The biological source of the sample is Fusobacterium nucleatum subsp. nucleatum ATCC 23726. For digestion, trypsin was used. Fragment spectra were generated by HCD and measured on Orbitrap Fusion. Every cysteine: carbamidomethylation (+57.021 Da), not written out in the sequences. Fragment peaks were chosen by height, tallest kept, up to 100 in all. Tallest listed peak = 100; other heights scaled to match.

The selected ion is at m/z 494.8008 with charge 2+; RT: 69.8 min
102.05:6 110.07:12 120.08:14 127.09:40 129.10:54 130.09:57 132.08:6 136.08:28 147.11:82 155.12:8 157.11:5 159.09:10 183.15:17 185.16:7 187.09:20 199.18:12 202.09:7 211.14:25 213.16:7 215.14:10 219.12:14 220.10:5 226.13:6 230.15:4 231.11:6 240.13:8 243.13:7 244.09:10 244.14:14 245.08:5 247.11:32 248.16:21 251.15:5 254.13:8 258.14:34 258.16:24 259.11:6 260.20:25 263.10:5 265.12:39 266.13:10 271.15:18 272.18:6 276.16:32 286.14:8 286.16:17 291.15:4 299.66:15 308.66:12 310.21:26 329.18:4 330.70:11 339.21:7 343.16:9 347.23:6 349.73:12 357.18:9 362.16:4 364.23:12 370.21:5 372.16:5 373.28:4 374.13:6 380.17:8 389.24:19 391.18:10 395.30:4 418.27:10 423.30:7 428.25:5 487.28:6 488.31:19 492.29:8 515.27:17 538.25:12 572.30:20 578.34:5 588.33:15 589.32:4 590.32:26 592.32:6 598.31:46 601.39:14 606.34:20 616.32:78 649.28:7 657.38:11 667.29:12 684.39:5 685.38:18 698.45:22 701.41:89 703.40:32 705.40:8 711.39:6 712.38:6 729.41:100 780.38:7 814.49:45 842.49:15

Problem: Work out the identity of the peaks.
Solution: {"y1 +K": 147.11, "y2 +I": 260.20, "y3 +L": 373.28, "b2 +RN": 271.15, "b4 +PF": 515.27, "b5 +T": 616.32, "b5^2": 308.66, "b6 +L": 729.41, "b7 +I": 842.49, "y1-H2O": 129.10, "y1-NH3": 130.09, "b2-NH3": 254.13, "b5-H2O": 598.31, "b5-H2O^2": 299.66, "b6-H2O": 711.39, "b6-NH3": 712.38, "a4": 487.28, "a5": 588.33, "a6": 701.41, "a7": 814.49, "Imm-F": 120.08}

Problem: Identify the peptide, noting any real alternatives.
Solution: RNPFTLIK
Assignment confidence: very high, 98%